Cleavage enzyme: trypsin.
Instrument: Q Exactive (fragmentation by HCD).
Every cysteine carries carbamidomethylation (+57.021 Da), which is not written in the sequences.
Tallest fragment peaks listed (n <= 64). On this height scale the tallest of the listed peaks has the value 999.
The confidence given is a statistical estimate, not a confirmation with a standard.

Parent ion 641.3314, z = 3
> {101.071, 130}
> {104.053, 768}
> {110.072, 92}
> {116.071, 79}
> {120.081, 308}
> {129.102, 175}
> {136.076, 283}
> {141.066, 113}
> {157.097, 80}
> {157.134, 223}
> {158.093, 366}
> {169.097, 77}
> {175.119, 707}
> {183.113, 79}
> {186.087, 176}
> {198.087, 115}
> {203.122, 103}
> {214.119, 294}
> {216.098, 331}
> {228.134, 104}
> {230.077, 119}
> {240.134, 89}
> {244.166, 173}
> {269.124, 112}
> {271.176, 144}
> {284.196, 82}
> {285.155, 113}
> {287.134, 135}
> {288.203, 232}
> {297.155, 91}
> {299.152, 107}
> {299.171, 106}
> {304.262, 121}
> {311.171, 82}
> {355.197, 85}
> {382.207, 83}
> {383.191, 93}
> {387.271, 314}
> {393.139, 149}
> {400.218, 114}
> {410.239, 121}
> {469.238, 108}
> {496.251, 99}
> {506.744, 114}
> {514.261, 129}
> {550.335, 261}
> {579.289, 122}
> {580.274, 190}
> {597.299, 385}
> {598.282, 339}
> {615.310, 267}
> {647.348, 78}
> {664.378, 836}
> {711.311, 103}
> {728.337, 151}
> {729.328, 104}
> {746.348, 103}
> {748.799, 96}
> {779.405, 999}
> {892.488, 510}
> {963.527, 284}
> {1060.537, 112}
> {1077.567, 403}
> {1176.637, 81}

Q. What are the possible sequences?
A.
- QSALNTMVNALDNYVIR | 0.99

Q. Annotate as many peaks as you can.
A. y1 175.119, y2 288.203, y3 387.271, y4 550.335, y5 664.378, y6 779.405, y7 892.488, y8 963.527, y9 1077.567, y10 1176.637, b2 216.098, b3 287.134, b4 400.218, b5 514.261, b6 615.310, b7 746.348, y1-NH3 158.093, y2-NH3 271.176, y5-NH3 647.348, y9-NH3 1060.537, b2-H2O 198.087, b3-H2O 269.124, b4-H2O 382.207, b4-NH3 383.191, b5-H2O 496.251, b6-H2O 597.299, b6-NH3 598.282, b7-H2O 728.337, b7-NH3 729.328, a1 101.071, internal NA 186.087, internal VN 214.119, internal LN 228.134, internal DN 230.077, internal VNA 285.155, internal ALN 299.171, internal DNY 393.139, immonium M 104.053, immonium Y 136.076

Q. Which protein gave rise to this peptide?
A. Propionyl-CoA carboxylase alpha chain, mitochondrial (A0A1I8GL11), residues 1866 to 1882; it is shared, with other genes numbering 5.

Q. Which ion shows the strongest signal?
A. m/z 779.405 is y6: the last 6 residues (DNYVIR), charge 1+.